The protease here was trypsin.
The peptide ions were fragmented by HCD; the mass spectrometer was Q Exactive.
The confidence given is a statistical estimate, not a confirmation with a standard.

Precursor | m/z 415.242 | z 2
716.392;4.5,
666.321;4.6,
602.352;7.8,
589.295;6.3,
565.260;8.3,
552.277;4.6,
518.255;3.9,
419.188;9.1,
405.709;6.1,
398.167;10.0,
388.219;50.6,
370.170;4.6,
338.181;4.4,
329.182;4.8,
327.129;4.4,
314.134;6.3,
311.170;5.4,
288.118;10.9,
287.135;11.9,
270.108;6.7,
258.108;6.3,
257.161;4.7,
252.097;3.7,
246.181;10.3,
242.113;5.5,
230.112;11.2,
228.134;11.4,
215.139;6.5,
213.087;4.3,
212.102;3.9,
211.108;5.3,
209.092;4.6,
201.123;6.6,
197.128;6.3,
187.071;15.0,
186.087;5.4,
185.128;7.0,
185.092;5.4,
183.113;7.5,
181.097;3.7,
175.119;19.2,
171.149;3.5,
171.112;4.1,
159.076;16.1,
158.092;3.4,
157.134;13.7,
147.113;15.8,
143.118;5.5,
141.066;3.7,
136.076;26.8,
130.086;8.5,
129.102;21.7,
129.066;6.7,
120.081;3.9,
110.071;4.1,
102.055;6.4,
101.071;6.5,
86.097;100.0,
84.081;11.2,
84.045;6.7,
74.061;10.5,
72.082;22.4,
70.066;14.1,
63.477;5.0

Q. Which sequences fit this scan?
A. LNTIPGSK
Estimated confidence: 99%

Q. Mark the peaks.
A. y1 at 147.113, y4 at 388.219, y6 at 602.352, y7 at 716.392, b2 at 228.134, b3 at 329.182, y1-H2O at 129.102, y1-NH3 at 130.086, b2-NH3 at 211.108, b3-H2O at 311.170, internal-PGS at 242.113, imm P at 70.066, imm T at 74.061, imm K-NH3 at 84.081, imm L/I at 86.097

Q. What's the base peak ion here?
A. The signal at m/z 86.097 is annotated imm L/I: the immonium ion of leucine or isoleucine.